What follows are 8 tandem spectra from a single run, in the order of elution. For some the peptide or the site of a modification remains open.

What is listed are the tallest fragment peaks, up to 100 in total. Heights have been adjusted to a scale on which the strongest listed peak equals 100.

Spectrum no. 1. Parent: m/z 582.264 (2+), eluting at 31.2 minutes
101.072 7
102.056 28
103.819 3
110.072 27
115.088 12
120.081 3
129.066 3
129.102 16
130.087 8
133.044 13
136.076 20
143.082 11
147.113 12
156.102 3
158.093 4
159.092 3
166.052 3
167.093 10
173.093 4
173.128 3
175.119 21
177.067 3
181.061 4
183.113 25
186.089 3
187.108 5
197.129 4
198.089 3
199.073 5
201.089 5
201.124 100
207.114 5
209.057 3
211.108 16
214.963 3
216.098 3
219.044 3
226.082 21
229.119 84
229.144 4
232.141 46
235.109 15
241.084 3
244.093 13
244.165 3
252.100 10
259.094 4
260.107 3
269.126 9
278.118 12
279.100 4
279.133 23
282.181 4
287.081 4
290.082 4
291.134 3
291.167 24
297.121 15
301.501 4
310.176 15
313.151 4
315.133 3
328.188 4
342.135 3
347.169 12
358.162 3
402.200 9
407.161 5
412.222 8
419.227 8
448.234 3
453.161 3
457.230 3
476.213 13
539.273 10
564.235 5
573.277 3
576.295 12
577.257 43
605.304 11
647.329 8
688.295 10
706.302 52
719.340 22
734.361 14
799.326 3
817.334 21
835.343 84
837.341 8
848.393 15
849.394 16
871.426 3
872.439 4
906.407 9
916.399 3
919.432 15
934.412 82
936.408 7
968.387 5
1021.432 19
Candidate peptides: {"ENAENWQGSK via the M+1 peak": 0.95}
Theoretical neutral mass: 1161.5051 Da
Measured neutral mass: 1162.513 Da (M+1 peak)
Ion assignments: 102.056: a1; 291.167: y3; 226.082: b2-18; 129.102: y1-18; 849.394: y7 13C; 848.393: y7; 919.432: y8; 297.121: b3-18; 244.093: b2; 147.113: y1; 605.304: y5; 402.200: y4-17; 130.087: y1-17; 419.227: y4; 101.072: imm(Q); 216.098: a2; 159.092: imm(W); 315.133: b3

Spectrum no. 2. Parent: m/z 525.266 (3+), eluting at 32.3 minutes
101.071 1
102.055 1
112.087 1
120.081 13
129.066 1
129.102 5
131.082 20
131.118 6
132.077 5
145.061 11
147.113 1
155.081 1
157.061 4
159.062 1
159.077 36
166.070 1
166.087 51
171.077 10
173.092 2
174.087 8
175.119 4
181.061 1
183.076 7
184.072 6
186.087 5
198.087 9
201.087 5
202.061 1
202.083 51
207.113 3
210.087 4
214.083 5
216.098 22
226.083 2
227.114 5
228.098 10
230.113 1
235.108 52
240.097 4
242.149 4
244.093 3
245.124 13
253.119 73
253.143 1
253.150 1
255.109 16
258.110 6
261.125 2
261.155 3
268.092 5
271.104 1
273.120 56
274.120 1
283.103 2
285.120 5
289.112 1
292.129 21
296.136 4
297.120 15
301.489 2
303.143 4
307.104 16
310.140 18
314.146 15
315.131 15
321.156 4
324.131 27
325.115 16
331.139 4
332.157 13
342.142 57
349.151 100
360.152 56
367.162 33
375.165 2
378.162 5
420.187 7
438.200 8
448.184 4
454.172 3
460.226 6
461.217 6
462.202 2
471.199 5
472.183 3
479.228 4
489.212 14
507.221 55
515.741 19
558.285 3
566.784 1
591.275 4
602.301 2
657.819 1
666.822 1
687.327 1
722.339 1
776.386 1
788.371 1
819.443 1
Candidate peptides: no peptide assigned
Measured neutral mass: 1572.776 Da

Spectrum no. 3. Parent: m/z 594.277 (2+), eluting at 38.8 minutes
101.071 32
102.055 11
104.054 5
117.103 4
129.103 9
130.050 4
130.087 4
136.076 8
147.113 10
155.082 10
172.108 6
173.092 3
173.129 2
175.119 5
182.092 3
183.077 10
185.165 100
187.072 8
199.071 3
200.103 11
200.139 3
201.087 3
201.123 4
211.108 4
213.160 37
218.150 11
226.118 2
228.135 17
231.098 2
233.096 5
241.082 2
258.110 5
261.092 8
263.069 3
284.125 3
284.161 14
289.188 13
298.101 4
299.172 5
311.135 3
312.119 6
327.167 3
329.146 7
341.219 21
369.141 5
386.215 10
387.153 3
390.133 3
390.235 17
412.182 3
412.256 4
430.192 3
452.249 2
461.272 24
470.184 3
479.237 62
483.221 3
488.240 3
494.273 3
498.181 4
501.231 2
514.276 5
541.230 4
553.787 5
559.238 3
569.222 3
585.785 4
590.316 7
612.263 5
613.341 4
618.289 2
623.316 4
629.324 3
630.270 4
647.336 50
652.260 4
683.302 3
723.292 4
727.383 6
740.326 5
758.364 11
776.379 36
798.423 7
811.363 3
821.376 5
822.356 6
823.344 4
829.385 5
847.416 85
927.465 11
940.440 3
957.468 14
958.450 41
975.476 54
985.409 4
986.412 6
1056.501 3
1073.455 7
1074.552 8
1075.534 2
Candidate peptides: {"MEEANVQPNR": 0.90}
Theoretical neutral mass: 1186.5401 Da
Measured neutral mass: 1186.539 Da
Ion assignments: 101.071: imm(Q); 927.465: y8; 102.055: imm(E); 386.215: y3; 261.092: b2; 798.423: y7; 727.383: y6; 233.096: a2; 514.276: y4; 175.119: y1; 104.054: imm(M); 613.341: y5; 390.133: b3; 1056.501: y9

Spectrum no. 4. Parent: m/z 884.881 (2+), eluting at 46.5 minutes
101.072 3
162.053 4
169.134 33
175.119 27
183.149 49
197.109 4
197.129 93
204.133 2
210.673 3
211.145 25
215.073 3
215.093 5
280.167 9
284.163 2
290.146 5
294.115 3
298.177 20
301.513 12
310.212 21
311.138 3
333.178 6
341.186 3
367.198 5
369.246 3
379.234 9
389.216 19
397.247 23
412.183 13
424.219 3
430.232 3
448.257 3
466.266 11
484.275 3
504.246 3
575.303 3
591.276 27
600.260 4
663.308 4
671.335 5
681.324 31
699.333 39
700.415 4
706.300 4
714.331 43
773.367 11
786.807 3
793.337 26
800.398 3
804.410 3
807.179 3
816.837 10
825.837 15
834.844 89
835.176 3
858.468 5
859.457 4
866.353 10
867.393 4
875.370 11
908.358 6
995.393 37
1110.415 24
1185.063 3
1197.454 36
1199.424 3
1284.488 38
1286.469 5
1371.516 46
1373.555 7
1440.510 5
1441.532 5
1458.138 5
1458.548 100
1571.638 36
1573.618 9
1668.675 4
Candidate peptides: {"VPISSSSDSDSDSDVDR via the M+1 peak": 0.99}
Theoretical neutral mass: 1766.7442 Da
Measured neutral mass: 1767.747 Da (M+1 peak)
Ion assignments: 1458.548: y14; 197.129: b2; 834.844: y16^2; 183.149: PI-28 internal; 1371.516: y13; 1284.488: y12; 995.393: y9; 1197.454: y11; 1571.638: y15; 169.134: a2; 591.276: y5; 175.119: y1; 793.337: y7; 211.145: PI internal; 1110.415: y10; 397.247: b4; 310.212: b3; 298.177: PIS internal; 389.216: y3; 825.837: y16-18^2; 773.367: b8; 875.370: precursor-18^2; 466.266: b5-18; 379.234: b4-18; 280.167: PIS-18 internal; 908.358: y8; 1441.532: y14-17; 290.146: y2; 1668.675: y16; 706.300: y6; 504.246: y4; 484.275: b5

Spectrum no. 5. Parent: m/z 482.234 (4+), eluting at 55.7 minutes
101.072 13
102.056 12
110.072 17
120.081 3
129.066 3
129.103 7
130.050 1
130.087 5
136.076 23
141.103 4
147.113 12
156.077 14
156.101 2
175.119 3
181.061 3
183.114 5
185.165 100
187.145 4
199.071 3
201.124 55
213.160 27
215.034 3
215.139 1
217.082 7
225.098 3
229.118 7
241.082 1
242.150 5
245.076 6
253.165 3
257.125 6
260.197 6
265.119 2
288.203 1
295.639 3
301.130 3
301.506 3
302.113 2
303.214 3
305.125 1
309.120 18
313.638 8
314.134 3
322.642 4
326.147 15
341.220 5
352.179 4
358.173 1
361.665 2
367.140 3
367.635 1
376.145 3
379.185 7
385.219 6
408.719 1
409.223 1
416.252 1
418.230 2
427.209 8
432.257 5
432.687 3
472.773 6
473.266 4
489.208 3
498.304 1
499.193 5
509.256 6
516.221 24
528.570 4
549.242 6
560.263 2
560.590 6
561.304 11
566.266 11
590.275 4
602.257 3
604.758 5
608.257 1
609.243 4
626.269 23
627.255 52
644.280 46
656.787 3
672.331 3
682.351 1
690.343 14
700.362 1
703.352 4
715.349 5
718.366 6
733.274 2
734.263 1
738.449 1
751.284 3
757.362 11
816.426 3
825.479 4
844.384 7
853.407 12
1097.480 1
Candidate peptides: {"DLIRNSQDEYEEERK via the M+2 peak": 0.95}
Theoretical neutral mass: 1922.8970 Da
Measured neutral mass: 1924.907 Da (M+2 peak)
Ion assignments: 201.124: a2; 136.076: imm(Y); 690.343: y5; 101.072: imm(Q); 102.056: imm(E); 147.113: y1; 853.407: y6; 561.304: y4; 427.209: y6^2; 229.118: b2; 129.103: y1-18; 549.242: y8^2; 130.087: y1-17; 432.257: y3; 604.758: y9-17^2; 656.787: y10^2; 672.331: y5-18; 303.214: y2; 682.351: b6-17; 1097.480: y8; 498.304: b4

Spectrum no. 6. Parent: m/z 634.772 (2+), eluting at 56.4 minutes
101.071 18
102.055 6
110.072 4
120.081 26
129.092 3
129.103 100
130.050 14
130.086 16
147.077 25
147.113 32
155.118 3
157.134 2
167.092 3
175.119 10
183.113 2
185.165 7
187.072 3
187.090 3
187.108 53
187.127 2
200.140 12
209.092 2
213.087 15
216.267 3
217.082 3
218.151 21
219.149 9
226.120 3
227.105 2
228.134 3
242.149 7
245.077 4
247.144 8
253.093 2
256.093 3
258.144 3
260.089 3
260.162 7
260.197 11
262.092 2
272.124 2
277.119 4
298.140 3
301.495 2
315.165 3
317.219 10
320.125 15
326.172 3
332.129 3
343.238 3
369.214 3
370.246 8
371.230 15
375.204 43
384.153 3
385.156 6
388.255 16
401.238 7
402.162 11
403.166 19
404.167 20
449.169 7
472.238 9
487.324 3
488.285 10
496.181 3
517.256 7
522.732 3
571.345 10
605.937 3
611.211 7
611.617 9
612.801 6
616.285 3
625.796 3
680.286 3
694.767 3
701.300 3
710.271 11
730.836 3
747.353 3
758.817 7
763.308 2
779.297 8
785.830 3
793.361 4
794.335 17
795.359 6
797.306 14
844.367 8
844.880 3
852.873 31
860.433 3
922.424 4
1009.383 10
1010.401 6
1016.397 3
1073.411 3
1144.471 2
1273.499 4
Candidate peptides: {"DHNEDVSPDLQ": 0.90}
Theoretical neutral mass: 1267.5317 Da
Measured neutral mass: 1267.529 Da
Peptide ends: one end was not made by the enzyme
Ion assignments: 147.077: y1; 101.071: imm(Q); 130.050: y1-17; 797.306: b7; 710.271: b6; 1009.383: b9; 472.238: y4; 779.297: b7-18; 260.162: y2; 242.149: y2-18; 611.211: b5; 102.055: imm(E); 110.072: imm(H); 496.181: b4; 253.093: b2

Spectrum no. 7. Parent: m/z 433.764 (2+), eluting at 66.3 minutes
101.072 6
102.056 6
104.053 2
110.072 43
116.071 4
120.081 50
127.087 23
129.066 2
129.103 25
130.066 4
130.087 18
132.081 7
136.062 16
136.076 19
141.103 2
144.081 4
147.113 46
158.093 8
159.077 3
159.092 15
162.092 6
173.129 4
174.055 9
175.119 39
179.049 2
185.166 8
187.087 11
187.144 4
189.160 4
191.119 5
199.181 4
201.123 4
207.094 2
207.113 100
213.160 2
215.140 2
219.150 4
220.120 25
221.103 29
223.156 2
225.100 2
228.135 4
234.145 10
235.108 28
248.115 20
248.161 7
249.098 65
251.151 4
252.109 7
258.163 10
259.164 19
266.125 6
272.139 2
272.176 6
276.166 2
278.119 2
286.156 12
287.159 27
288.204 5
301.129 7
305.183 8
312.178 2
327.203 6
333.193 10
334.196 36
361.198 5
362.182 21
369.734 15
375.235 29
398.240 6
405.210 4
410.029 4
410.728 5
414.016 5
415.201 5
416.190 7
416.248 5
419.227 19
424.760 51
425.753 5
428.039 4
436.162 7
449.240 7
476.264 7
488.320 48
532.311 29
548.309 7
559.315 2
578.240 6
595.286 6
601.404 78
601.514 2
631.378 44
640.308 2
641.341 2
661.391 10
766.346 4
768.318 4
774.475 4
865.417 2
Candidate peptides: {"QHLLSLR": 0.90}
Theoretical neutral mass: 865.5134 Da
Measured neutral mass: 865.513 Da
Ion assignments: 601.404: y5; 249.098: b2-17; 424.760: precursor-18^2; 488.320: y4; 110.072: imm(H); 175.119: y1; 375.235: y3; 362.182: b3-17; 248.115: b2-18; 369.734: y6^2; 158.093: y1-17; 101.072: a1; 266.125: b2; 288.204: y2; 361.198: b3-18

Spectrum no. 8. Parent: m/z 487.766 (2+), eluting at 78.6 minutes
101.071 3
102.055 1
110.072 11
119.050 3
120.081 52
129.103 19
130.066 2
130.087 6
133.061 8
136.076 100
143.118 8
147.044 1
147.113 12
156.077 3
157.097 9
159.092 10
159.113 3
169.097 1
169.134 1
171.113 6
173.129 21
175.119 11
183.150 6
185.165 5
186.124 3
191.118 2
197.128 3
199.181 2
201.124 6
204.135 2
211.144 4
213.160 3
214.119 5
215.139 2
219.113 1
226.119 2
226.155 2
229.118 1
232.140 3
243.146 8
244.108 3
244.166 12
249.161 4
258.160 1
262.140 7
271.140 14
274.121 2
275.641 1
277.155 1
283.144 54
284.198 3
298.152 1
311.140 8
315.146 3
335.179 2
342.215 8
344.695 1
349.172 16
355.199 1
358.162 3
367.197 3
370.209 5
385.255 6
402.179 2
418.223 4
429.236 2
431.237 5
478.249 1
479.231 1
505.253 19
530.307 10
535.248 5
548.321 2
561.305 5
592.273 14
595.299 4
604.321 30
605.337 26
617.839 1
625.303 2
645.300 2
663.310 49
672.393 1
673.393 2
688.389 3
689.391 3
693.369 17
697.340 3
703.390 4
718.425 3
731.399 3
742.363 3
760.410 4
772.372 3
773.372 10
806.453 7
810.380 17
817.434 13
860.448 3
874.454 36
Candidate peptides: {"VGGGVVSWGR via the M+1 peak": 0.99}
Theoretical neutral mass: 972.5141 Da
Measured neutral mass: 973.517 Da (M+1 peak)
Ion assignments: 874.454: y9; 604.321: y5; 129.103: a2; 505.253: y4; 271.140: b4; 817.434: y8; 175.119: y1; 159.092: imm(W); 157.097: b2; 342.215: a5; 243.146: a4; 214.119: b3; 370.209: b5; 703.390: y6; 418.223: y3; 760.410: y7; 186.124: a3; 232.140: y2

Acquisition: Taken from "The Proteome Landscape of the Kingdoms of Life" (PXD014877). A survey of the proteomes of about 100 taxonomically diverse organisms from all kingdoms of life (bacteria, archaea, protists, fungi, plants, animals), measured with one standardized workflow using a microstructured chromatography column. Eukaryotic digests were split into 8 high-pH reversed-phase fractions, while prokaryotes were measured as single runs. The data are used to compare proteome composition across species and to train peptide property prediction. The sample: organism: Gallus gallus; fraction: high-pH fraction 7. Proteolysis: trypsin. Note that the data were acquired on Q Exactive with HCD fragmentation.